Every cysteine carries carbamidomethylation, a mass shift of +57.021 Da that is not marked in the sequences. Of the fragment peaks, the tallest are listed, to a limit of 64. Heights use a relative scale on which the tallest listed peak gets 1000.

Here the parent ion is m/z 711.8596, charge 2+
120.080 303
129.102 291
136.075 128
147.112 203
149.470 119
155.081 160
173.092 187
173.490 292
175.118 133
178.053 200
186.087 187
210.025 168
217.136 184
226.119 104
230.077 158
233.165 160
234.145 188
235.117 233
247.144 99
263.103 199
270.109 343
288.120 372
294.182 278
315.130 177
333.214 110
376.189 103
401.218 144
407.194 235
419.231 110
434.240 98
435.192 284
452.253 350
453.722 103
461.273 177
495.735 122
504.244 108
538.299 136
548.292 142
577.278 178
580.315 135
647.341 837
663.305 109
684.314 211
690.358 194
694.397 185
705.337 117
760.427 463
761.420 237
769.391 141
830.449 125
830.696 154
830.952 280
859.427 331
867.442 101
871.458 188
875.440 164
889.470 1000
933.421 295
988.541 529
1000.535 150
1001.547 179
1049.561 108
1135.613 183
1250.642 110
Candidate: ATDFVEIGEQVSK (99%)
Mods: none | Chemical formula: C62H99N15O23 | Theoretical neutral mass: 1421.7038 Da | Precursor mass error: +0.6 ppm | Matched intensity: 50% | Residues whose order the peaks leave open: A1-T2, G8-E9
Peaks accounted for:
- 147.112: y1
- 234.145: y2
- 333.214: y3
- 461.273: y4
- 647.341: y6
- 760.427: y7
- 889.470: y8
- 988.541: y9
- 1135.613: y10
- 1250.642: y11
- 173.092: b2
- 288.120: b3
- 435.192: b4
- 663.305: b6
- 129.102: y1-H2O
- 871.458: y8-H2O
- 155.081: b2-H2O
- 270.109: b3-H2O
- 407.194: a4
- 247.144: internal-FV
- 263.103: internal-DF
- 315.130: internal-GEQ
- 376.189: internal-FVE
- 120.080: imm. F

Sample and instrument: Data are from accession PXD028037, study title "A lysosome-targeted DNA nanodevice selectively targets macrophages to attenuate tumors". The sample was sourced from Mus musculus. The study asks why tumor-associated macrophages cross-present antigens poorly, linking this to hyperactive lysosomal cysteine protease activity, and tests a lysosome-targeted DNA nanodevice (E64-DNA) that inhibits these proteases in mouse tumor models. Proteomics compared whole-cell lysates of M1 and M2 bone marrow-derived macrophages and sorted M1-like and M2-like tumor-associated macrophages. Proteins were subjected to digestion with trypsin. Which instrument and fragmentation? Orbitrap Fusion Lumos and HCD.